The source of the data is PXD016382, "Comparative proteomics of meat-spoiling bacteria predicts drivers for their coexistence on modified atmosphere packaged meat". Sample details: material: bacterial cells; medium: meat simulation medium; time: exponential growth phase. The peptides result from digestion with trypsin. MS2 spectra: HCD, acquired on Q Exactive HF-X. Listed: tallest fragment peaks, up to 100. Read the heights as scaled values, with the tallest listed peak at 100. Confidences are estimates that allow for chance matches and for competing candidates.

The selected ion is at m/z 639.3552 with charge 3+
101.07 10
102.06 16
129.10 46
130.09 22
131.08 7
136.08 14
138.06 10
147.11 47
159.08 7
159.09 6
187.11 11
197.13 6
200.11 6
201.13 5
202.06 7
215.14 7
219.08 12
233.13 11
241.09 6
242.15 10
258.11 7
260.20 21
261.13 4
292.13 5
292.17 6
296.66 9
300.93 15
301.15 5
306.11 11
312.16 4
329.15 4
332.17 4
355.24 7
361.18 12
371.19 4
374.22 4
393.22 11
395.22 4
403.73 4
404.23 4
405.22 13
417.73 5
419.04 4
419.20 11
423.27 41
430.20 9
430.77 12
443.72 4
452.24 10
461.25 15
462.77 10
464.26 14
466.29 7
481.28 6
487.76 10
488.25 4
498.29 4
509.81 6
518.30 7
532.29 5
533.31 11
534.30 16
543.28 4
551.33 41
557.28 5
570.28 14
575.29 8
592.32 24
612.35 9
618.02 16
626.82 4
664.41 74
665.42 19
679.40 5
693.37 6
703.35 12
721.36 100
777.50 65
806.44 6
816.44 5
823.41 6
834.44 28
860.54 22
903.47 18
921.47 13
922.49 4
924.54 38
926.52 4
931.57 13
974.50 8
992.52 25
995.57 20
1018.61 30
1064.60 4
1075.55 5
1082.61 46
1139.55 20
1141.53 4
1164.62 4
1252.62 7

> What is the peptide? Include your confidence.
{"KYTAQEISAM[Oxidation]ILQYLK": "99%"}

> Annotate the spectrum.
immonium Q at 101.07 | immonium E at 102.06 | y1-18 at 129.10 | y1-17 at 130.09 | internal-SA-28 at 131.08 | immonium Y at 136.08 | y1 at 147.11 | internal-SA at 159.08 | internal-AQ at 200.11 | internal-IS at 201.13 | internal-AM[Oxidation] at 219.08 | internal-M[Oxidation]I-28 at 233.13 | internal-LQ at 242.15 | internal-QE at 258.11 | y2 at 260.20 | internal-M[Oxidation]I at 261.13 | internal-QY at 292.13 | b2 at 292.17 | b5^2+ at 296.66 | internal-TAQ at 301.15 | internal-SAM[Oxidation] at 306.11 | internal-AQE at 329.15 | internal-AM[Oxidation]I at 332.17 | internal-ILQ at 355.24 | b6^2+ at 361.18 | internal-QEI at 371.19 | internal-M[Oxidation]IL at 374.22 | b3 at 393.22 | internal-LQY at 405.22 | b7^2+ at 417.73 | internal-ISAM[Oxidation] at 419.20 | y3 at 423.27 | internal-TAQE at 430.20 | y7-64^2+ at 430.77 | b8-18^2+ at 452.24 | b8^2+ at 461.25 | y7^2+ at 462.77 | b4 at 464.26 | y8-64^2+ at 466.29 | b9-18^2+ at 487.76 | y8^2+ at 498.29 | internal-ILQY at 518.30 | y4-18 at 533.31 | y4-17 at 534.30 | y4 at 551.33 | b10^2+ at 570.28 | b5-17 at 575.29 | b5 at 592.32 | precursor-64^3+ at 618.02 | b11^2+ at 626.82 | y5 at 664.41 | a6 at 693.37 | b6-18 at 703.35 | b6 at 721.36 | y6 at 777.50 | b7-18 at 816.44 | b7 at 834.44 | y7-64 at 860.54 | b8-18 at 903.47 | b8 at 921.47 | y7 at 924.54 | y8-64 at 931.57 | b9-18 at 974.50 | b9 at 992.52 | y8 at 995.57 | y9-64 at 1018.61 | y9-18 at 1064.60 | y9 at 1082.61 | b10 at 1139.55

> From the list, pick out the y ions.
y1, y2, y3, y4, y5, y6, y7, y8 and y9.

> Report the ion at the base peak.
The peak at m/z 721.36 is b6: the first 6 residues (KYTAQE), charge 1+.

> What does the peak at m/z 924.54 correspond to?
The ion at m/z 924.54 is y7, corresponding to the last 7 residues (MILQYLK), charge 1+.

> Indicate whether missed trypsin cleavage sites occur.
Total missed: 1 (after K1).